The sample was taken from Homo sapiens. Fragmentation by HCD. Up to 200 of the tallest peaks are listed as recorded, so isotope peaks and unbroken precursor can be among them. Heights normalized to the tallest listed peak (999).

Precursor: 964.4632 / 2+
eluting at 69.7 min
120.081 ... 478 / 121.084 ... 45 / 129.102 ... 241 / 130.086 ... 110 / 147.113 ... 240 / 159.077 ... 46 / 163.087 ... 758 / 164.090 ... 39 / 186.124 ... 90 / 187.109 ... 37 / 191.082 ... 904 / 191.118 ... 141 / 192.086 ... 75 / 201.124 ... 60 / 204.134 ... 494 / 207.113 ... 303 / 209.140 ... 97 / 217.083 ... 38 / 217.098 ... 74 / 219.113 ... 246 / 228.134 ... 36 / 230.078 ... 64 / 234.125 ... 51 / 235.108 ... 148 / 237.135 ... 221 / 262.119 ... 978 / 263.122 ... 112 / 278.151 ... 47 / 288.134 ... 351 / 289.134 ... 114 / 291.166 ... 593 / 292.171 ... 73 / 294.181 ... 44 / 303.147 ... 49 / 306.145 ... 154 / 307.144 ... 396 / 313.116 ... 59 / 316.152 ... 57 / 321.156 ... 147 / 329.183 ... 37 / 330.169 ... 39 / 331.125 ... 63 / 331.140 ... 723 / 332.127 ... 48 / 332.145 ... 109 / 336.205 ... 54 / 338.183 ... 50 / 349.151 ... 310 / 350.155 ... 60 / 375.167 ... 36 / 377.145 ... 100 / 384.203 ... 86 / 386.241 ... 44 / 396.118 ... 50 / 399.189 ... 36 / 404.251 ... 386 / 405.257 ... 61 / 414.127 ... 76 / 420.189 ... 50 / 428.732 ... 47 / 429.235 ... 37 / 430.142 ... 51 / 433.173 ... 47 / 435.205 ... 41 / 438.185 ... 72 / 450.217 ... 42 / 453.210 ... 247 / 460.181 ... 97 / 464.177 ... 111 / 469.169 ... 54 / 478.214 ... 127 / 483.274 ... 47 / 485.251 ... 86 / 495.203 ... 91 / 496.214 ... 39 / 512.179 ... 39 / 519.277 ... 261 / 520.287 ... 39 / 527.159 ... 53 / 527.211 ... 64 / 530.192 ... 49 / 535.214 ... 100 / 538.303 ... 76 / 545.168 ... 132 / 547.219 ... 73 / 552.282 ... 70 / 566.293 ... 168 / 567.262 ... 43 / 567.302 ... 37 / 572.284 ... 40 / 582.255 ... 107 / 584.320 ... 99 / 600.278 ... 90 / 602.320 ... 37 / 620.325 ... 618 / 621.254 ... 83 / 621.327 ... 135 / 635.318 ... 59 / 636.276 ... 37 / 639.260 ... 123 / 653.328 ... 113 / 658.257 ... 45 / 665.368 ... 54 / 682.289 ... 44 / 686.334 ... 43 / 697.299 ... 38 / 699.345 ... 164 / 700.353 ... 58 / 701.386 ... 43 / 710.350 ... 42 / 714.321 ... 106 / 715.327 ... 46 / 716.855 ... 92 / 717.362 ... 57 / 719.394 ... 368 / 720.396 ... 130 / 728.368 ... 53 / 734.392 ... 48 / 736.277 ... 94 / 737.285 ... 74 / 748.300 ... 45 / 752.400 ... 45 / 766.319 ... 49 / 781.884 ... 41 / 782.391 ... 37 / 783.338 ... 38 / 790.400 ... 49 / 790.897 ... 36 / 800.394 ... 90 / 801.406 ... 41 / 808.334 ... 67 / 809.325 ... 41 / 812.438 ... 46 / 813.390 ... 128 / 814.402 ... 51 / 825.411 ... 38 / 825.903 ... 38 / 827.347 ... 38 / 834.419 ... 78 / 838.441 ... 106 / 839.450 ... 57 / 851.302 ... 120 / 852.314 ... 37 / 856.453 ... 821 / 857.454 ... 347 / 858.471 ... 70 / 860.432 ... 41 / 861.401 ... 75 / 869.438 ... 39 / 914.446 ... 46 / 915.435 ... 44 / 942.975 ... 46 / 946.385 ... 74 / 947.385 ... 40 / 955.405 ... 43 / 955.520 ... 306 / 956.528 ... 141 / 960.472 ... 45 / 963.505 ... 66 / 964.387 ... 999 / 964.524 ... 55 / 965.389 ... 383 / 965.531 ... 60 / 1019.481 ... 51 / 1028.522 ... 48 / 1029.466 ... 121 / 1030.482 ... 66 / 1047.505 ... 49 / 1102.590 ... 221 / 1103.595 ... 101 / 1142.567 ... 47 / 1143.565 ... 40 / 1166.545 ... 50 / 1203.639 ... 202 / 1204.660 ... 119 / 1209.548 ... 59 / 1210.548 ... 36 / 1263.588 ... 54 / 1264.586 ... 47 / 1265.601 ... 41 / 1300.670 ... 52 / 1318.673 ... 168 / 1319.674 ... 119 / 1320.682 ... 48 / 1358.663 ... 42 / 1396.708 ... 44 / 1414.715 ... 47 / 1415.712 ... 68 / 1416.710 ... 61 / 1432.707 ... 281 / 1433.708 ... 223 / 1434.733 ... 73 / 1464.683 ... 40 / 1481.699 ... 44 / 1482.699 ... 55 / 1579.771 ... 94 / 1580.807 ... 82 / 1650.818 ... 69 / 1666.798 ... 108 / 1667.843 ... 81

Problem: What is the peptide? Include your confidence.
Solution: [Carbamyl]-FASFNDTFVHVTDLSGK (near certain)

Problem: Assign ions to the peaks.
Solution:
| m/z | ion |
|---|---|
| 120.081 | immonium F |
| 121.084 | immonium F iso1 |
| 129.102 | y1-H2O |
| 130.086 | y1-NH3 |
| 147.113 | y1 |
| 159.077 | AS internal |
| 163.087 | a1 |
| 164.090 | a1 iso1 |
| 186.124 | y2-H2O |
| 187.109 | y2-NH3 |
| 191.082 | b1 |
| 192.086 | b1 iso1 |
| 201.124 | VT internal |
| 204.134 | y2 |
| 207.113 | SF-CO internal |
| 209.140 | VH-CO internal |
| 217.083 | DT internal |
| 217.098 | SF-H2O internal |
| 230.078 | ND internal |
| 234.125 | a2 |
| 235.108 | SF internal |
| 237.135 | VH internal |
| 262.119 | b2 |
| 263.122 | b2 iso1 |
| 288.134 | ASF-H2O internal |
| 291.166 | y3 |
| 292.171 | y3 iso1 |
| 306.145 | ASF internal |
| 313.116 | NDT-H2O internal |
| 316.152 | VTD internal |
| 321.156 | a3 |
| 330.169 | TDL internal |
| 331.125 | NDT internal |
| 331.140 | b3-H2O |
| 332.145 | b3-H2O iso1 |
| 336.205 | VHV internal |
| 338.183 | HVT internal |
| 349.151 | b3 |
| 350.155 | b3 iso1 |
| 377.145 | FND internal |
| 384.203 | FVH internal |
| 386.241 | y4-H2O |
| 404.251 | y4 |
| 405.257 | y4 iso1 |
| 420.189 | ASFN internal |
| 428.732 | y8++ |
| 429.235 | VTDL internal |
| 453.210 | HVTD internal |
| 464.177 | SFND internal |
| 478.214 | b4-H2O |
| 483.274 | FVHV internal |
| 485.251 | TFVH internal |
| 496.214 | b4 |
| 519.277 | y5 |
| 602.320 | y11++ |
| 620.325 | y6 |
| 621.327 | y6 iso1 |
| 701.386 | y7-H2O |
| 716.855 | y13++ |
| 717.362 | y13++ iso1 |
| 719.394 | y7 |
| 720.396 | y7 iso1 |
| 781.884 | y14-NH3++ |
| 782.391 | y14-NH3++ iso1 |
| 808.334 | b7-H2O |
| 838.441 | y8-H2O |
| 839.450 | y8-H2O iso1 |
| 856.453 | y8 |
| 857.454 | y8 iso1 |
| 955.520 | y9 |
| 956.528 | y9 iso1 |
| 1102.590 | y10 |
| 1103.595 | y10 iso1 |
| 1203.639 | y11 |
| 1318.673 | y12 |
| 1319.674 | y12 iso1 |
| 1320.682 | y12 iso2 |
| 1432.707 | y13 |
| 1433.708 | y13 iso1 |
| 1579.771 | y14 |
| 1666.798 | y15 |

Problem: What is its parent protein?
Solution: Small ribosomal subunit protein uS11 (RPS14, P62263), residues 34 to 50.

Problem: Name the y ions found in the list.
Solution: y1, y2, y3, y4, y5, y6, y7, y8, y9, y10, y11, y12, y13, y14 and y15.